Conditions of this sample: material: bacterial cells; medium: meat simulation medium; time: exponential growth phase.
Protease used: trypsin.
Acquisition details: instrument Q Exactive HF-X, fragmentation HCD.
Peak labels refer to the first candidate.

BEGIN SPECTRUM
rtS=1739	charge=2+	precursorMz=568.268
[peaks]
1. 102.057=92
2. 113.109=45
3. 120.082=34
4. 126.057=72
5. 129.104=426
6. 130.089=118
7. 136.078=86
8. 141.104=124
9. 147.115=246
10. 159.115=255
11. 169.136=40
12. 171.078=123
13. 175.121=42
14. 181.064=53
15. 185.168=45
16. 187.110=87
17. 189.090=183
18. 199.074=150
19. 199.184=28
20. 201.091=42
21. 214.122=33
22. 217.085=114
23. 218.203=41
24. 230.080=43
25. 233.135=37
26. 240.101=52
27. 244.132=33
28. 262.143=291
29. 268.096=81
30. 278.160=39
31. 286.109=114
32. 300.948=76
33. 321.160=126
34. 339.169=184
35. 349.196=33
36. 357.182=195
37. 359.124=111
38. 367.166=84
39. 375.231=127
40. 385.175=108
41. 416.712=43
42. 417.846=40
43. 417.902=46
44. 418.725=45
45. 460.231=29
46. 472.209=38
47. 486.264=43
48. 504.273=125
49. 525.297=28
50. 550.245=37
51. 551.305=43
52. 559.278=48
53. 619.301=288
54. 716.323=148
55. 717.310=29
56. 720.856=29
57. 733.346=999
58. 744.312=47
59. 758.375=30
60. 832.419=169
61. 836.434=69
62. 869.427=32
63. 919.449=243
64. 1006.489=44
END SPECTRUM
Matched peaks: y6 at 733.346, y1-H2O at 129.104, y2 at 262.143, y5 at 619.301, SV-CO internal at 159.115, y1 at 147.115, y8 at 919.449, a2 at 189.090, y7 at 832.419, b2-H2O at 199.074, y6-NH3 at 716.323, y3 at 375.231, y4 at 504.273, y1-NH3 at 130.089, b3-H2O at 286.109, b2 at 217.085, NDE internal at 359.124, b4-H2O at 385.175, a1 at 102.057, SV internal at 187.110, y9 at 1006.489, ND internal at 230.080, y7++ at 416.712, y4-H2O at 486.264, NDEI internal at 472.209, y2-H2O at 244.132, VN internal at 214.122, y8++ at 460.231
Sequence: ESSVNDEIDK, probability 0.99
Mods: none | Calculated mass: 1134.5041 Da | Measured neutral mass: 1134.521 Da